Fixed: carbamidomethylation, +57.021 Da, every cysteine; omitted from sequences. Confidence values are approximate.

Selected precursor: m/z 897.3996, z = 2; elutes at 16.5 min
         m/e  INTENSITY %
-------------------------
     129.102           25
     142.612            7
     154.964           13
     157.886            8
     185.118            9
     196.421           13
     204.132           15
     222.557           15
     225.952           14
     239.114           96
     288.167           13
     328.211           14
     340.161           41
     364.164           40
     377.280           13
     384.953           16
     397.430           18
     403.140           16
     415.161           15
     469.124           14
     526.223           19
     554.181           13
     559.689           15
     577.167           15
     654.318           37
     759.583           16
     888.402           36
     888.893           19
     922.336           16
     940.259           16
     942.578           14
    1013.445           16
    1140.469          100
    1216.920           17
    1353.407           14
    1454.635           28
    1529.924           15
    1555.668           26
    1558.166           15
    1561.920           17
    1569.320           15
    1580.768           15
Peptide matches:
#1 THTGEKPYECNLCGK	90%
Precursor error: -1.5 ppm | Intensity explained: 53% | Backbone bonds with an ion: 6 of 14 | Order not shown by the fragments: T1-H2, G4-E5, P7-L12, G14-K15
Ions assigned: [(129.102, "y1-H2O"), (204.132, "y2"), (239.114, "b2"), (340.161, "b3"), (364.164, "y3"), (526.223, "b5"), (654.318, "b6"), (888.402, "precursor-H2O++"), (888.893, "precursor-NH3++"), (1140.469, "y9"), (1454.635, "y12"), (1555.668, "y13")]

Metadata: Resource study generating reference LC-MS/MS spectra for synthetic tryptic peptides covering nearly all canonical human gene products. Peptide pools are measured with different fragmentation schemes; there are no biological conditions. Sample details: run type: standard. The data were collected using HCD fragmentation. The sample consists of synthetic peptides.